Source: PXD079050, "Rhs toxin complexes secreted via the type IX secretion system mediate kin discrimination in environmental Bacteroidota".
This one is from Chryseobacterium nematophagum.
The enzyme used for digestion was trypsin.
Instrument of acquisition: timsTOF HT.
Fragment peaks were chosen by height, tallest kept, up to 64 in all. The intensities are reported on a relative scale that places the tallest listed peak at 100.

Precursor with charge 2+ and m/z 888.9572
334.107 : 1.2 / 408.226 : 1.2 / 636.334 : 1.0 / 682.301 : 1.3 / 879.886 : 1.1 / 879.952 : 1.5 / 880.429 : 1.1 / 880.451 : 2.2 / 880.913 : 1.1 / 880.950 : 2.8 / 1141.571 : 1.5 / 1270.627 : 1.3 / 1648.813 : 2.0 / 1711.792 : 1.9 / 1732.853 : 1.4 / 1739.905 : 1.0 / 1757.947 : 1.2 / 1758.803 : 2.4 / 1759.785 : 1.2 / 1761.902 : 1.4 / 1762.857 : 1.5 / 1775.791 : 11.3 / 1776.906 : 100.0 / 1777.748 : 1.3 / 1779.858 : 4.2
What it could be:
1. KPTEDGEVTAIEVFNK [0.90]
Modified residues: none; Monoisotopic mass: 1775.8941 Da; Bond coverage: 4 of 15; Order taken from the database: P2-I11, F14-K16
Peak labels: y3 = 408.226, y5 = 636.334, p-18^2 = 879.952, p-17^2 = 880.451, p-17^2 M+1 = 880.950, b11 = 1141.571, b12 = 1270.627, y15 = 1648.813, p = 1776.906